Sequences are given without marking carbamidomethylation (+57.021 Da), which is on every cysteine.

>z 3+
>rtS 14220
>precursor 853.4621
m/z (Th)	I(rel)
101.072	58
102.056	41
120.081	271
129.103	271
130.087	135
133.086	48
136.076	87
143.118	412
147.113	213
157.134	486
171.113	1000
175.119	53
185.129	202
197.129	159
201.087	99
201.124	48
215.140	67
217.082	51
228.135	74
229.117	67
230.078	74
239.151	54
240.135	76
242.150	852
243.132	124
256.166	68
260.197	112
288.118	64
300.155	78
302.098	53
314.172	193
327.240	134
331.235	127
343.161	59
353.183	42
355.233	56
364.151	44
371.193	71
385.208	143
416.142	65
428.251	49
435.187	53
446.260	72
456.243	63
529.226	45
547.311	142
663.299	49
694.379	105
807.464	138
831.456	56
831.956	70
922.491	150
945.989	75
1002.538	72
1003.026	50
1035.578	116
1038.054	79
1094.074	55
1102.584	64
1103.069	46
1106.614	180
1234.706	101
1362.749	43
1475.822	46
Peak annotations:
mz,ion
147.113,y1 +K
260.197,y2 +I
331.235,y3 +A
446.260,y4 +D
547.311,y5 +T
694.379,y6 +F
807.464,y7 +L
922.491,y8 +D
1035.578,y9 +I
1106.614,y10 +A
1234.706,y11 +K
1362.749,y12 +Q
831.456,y15 2+ +GEL
945.989,y17 2+ +ND
1002.538,y18 2+ +L
1038.054,y19 2+ +A
1102.584,y20 2+ +E
171.113,b2 +VA
242.150,b3 +A
355.233,b4 +I
129.103,y1-H2O
130.087,y1-NH3
428.251,y4-H2O
1094.074,y20-NH3 2+
143.118,a2
327.240,a4
157.134,int. AI-CO
185.129,int. AI
201.087,int. EA
201.124,int. ID-CO
215.140,int. IE-CO
217.082,int. TD
228.135,int. LN
229.117,int. ID
230.078,int. ND
243.132,int. IE
256.166,int. AAI
288.118,int. TDA
300.155,int. GEL
302.098,int. DGE
314.172,int. AIE
343.161,int. LND
353.183,int. ELQ-H2O
364.151,int. FTD
371.193,int. ELQ
385.208,int. AAIE
416.142,int. NDGE
435.187,int. FTDA
101.072,immonium Q
102.056,immonium E
120.081,immonium F
831.956,y15 2+ M+1
Top candidate: VAAIEALNDGELQKAIDLFTDAIK
Confidence: high, 99%
Modified residues: none
Calculated monoisotopic mass: 2557.3639 Da
Mass error: +0.2 ppm
Matched intensity: 91%
Backbone bonds with an ion: 19 of 23
Neutral mass: 2557.364 Da

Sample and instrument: The sample analysed here came from Homo sapiens. Recorded for this sample: material: peripheral blood mononuclear cells; treatment: inflammatory stimulation plus dexamethasone; extract: cytoplasmic proteins. Digestion enzyme: trypsin. Fragmentation used: HCD.